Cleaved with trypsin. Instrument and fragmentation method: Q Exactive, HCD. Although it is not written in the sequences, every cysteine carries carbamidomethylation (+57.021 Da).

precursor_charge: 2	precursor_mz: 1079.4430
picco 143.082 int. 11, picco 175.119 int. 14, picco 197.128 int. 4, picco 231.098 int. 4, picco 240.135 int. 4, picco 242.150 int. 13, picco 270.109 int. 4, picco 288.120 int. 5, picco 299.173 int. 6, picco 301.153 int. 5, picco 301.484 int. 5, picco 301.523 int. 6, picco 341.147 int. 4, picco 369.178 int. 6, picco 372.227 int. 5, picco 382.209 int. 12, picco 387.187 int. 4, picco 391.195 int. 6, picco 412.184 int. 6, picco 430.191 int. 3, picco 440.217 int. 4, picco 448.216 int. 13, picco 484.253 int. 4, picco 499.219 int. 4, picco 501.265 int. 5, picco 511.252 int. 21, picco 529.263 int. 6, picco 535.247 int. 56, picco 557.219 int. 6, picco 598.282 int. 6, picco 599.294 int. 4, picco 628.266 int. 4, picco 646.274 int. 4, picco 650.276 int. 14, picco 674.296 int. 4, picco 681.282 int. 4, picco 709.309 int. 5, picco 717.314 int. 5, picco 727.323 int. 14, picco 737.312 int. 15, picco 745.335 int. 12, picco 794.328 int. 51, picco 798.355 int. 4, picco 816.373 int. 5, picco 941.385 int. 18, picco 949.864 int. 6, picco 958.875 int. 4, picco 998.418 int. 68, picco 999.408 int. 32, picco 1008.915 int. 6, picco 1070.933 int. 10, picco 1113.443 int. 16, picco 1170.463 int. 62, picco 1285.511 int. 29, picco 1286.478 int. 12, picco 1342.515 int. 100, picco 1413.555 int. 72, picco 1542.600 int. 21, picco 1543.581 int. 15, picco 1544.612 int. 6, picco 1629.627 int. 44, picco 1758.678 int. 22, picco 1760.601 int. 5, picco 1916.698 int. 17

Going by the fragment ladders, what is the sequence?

In neutral form, the 2+ precursor at m/z 1079.4430 has a mass of 2156.871 Da.

y series, read from the C-terminus, starting from water plus a proton (19.018):
y1 175.119: +156.101 = R
y3 391.195: +216.076 = possibly D + T, or E + S
y4 448.216: +57.021 = G
y5 535.247: +87.031 = S
y6 650.276: +115.029 = D
y7 737.312: +87.036 = S
y8 794.328: +57.016 = G
y9 941.385: +147.057 = F
y10 998.418: +57.033 = G
y11 1113.443: +115.025 = D
y12 1170.463: +57.020 = G
y14 1342.515: +172.052 = possibly D + G
y15 1413.555: +71.040 = A
y16 1542.600: +129.045 = E
y17 1629.627: +87.027 = S
y18 1758.678: +129.051 = E
Last y ion to whole peptide (MH+): 399.20 = residues not identified by this step

b ladder, read from the N-terminal end, beginning with a proton (1.007):
b2 143.082: +142.075 = tentatively A + A
b3 242.150: +99.068 = V
b4 299.173: +57.023 = G
b6 529.263: +230.090 = possibly E + T, or M + V
b8 745.335: +216.072 = possibly D + T, or E + S
b9 816.373: +71.038 = A

Joining the ladders at b 299.173 and y 1758.678: 101.03 = T

Reading, N- to C-terminus: [gap 142.075]VGTESEA[gap 172.052]GDGFGSDSG[gap 216.076]R (unresolved stretches are given as masses).

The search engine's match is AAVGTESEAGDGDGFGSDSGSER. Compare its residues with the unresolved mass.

142.075 Da is AA, whose residues add up to 142.074.
172.052 Da is GD, whose residues add up to 172.048.
216.076 Da is SE, whose residues add up to 216.075.
Calculated mass 2156.873 Da; observed 2156.871 Da.

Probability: 0.99
What each peak is: y14 at 1342.515; y15 at 1413.555; y10 at 998.418; y12 at 1170.463; y5 at 535.247; y8 at 794.328; y17 at 1629.627; y21-H2O²⁺ at 999.408; y13 at 1285.511; y18 at 1758.678; b6-H2O at 511.252; y16 at 1542.600; y9 at 941.385; y11 at 1113.443; y7 at 737.312; b8-H2O at 727.323; y1 at 175.119; y6 at 650.276; y4 at 448.216; b3 at 242.150; b8 at 745.335; b5-H2O at 382.209; b2 at 143.082; parent-NH3²⁺ at 1070.933; b6 at 529.263; y11²⁺ at 557.219; b7-H2O at 598.282; y3 at 391.195; y20-H2O²⁺ at 949.864; b4 at 299.173; int GTE at 288.120; a6 at 501.265; b9 at 816.373; int GTE-H2O at 270.109; y20²⁺ at 958.875; int TE at 231.098; b9-H2O at 798.355; int VGTE at 387.187